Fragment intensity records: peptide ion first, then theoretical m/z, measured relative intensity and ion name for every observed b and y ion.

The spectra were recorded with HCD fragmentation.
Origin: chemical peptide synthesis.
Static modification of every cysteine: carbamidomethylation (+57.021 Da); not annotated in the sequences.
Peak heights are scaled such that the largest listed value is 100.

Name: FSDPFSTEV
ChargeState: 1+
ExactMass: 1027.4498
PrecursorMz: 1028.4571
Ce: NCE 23
mz_array: [350.135, 435.209, 447.187, 582.277, 594.256, 679.330, 681.288, 782.336, 794.357, 881.389, 911.378]
intensity_array: [4, 3, 11, 2, 44, 100, 39, 62, 21, 2, 80]
annotation: ["b3", "y4", "b4", "y5", "b5", "y6", "b6", "b7", "y7", "y8", "b8"]

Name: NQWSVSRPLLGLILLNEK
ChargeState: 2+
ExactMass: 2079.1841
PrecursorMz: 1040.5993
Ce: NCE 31
mz_array: [147.113, 243.109, 276.155, 390.198, 429.188, 503.282, 516.220, 616.366, 619.836, 676.378, 729.451, 732.920, 789.462, 858.422, 1181.643, 1222.777, 1351.748, 1464.832, 1577.916, 1691.000]
intensity_array: [25, 100, 33, 100, 25, 67, 8, 67, 33, 58, 25, 50, 8, 50, 8, 8, 33, 42, 33, 8]
annotation: ["y1", "b2", "y2", "y3", "b3", "y4", "b4", "y5", "b11++", "b12++", "y6", "b13++", "b14++", "b7", "b10", "y11", "b12", "b13", "b14", "b15"]

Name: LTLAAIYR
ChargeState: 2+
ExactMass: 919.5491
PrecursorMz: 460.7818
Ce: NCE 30
mz_array: [175.119, 215.139, 261.655, 328.223, 338.182, 353.716, 404.240, 451.266, 522.303, 593.341, 706.425, 807.472]
intensity_array: [73, 29, 6, 1, 7, 32, 16, 18, 47, 81, 100, 35]
annotation: ["y1", "b2", "y4++", "b3", "y2", "y6++", "y7++", "y3", "y4", "y5", "y6", "y7"]

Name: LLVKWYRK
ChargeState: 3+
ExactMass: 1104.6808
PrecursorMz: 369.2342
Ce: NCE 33
mz_array: [147.113, 227.175, 303.214, 326.682, 390.729, 440.264, 466.277, 496.806, 652.357, 780.452, 879.520]
intensity_array: [11, 3, 3, 5, 22, 7, 20, 4, 100, 35, 6]
annotation: ["y1", "b2", "y2", "y4++", "y5++", "y6++", "y3", "y7++", "y4", "y5", "y6"]